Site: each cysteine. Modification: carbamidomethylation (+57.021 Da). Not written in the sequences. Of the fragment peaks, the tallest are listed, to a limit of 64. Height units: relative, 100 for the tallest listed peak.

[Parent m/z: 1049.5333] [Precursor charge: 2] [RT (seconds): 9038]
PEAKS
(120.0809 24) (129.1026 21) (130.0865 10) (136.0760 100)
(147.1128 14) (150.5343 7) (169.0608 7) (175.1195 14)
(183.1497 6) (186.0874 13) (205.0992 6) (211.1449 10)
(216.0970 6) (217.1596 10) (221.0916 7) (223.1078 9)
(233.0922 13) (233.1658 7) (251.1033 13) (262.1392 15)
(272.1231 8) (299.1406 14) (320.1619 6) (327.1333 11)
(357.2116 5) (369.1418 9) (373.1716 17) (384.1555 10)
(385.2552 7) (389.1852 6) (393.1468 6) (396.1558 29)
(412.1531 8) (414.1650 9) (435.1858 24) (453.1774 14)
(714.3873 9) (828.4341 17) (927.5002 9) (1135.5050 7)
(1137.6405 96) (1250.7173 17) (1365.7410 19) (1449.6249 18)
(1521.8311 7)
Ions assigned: 175.1195 y1, 385.2552 y3, 714.3873 y6, 828.4341 y7, 927.5002 y8, 1137.6405 y10, 1250.7173 y11, 1365.7410 y12, 1521.8311 y14, 251.1033 b2, 414.1650 b3, 233.0922 b2-H2O, 396.1558 b3-H2O, 223.1078 a2, 183.1497 int. IP-CO, 211.1449 int. IP, 216.0970 int. QS, 221.0916 int. YG, 272.1231 int. GVD, 299.1406 int. YY-CO, 320.1619 int. YGV, 327.1333 int. YY, 384.1555 int. YYG, 435.1858 int. YGVD, 136.0760 imm(Y)
Assignment: YSYYGVDIPLVNNQSPIR
Confidence: 99%
Modifications: none | Chemical formula: C96H144N24O29 | Theoretical neutral mass: 2097.0531 Da | Precursor mass error: -0.5 ppm | Cleavages seen: 11 of 17 | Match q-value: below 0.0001 | Species: Proteus mirabilis | Observed mass: 2097.052 Da | Order not fixed by the main ion series: Y1-S2, G5-V6, P9-L10, N13-S15, P16-I17

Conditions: Species listed for the study: Candida albicans and Proteus mirabilis HI4320. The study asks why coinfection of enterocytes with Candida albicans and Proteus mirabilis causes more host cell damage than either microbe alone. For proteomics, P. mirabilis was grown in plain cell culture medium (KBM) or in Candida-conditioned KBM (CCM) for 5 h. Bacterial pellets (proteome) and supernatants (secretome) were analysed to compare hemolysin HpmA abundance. Digestion of the proteins employed trypsin. Spectra were acquired on Q Exactive HF.